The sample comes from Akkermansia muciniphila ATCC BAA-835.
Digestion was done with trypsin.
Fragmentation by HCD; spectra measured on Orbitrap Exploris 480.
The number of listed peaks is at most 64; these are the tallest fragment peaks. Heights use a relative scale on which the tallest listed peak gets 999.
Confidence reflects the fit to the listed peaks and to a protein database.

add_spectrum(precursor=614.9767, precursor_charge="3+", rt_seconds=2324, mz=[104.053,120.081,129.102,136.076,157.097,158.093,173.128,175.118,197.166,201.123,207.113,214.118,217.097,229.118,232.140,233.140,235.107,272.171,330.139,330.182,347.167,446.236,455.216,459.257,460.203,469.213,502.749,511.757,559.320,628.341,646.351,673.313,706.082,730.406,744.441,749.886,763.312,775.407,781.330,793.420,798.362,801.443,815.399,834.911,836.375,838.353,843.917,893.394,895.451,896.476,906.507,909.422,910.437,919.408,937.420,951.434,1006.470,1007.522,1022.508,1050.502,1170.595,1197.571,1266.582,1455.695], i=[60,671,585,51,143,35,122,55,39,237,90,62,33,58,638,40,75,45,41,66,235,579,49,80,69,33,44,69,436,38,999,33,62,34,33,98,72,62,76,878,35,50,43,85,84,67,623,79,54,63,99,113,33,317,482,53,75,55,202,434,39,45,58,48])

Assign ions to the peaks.
175.118 y(1) +R, 232.140 y(2) +G, 347.167 y(3) +D, 446.236 y(4) +V, 559.320 y(5) +L, 646.351 y(6) +S, 793.420 y(7) +F, 906.507 y(8) +I, 749.886 y(13)^2, 815.399 y(14)^2 +M, 843.917 y(15)^2 +G, 157.097 b(2) +GV, 214.118 b(3) +G, 673.313 b(7), 836.375 b(8) +Y, 937.420 b(9) +T, 469.213 b(9)^2, 1050.502 b(10) +I, 1197.571 b(11) +F, 834.911 b(16)^2, 158.093 y(1)-17, 330.139 y(3)-17, 628.341 y(6)-18, 775.407 y(7)-18, 919.408 b(9)-18, 460.203 b(9)-18^2, 1266.582 b(12)-18, 129.102 a(2), 909.422 a(9), 1022.508 a(10), 173.128 internal-SL-28, 201.123 internal-SL, 207.113 internal-FS-28, 217.097 internal-FS-18, 235.107 internal-FS, 104.053 immonium M, 120.081 immonium F, 136.076 immonium Y

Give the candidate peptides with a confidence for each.
GVGMGRDYTIFSLVDGR, 0.99

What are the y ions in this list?
y1, y2, y3, y4, y5, y6, y7, y8, y13, y14 and y15.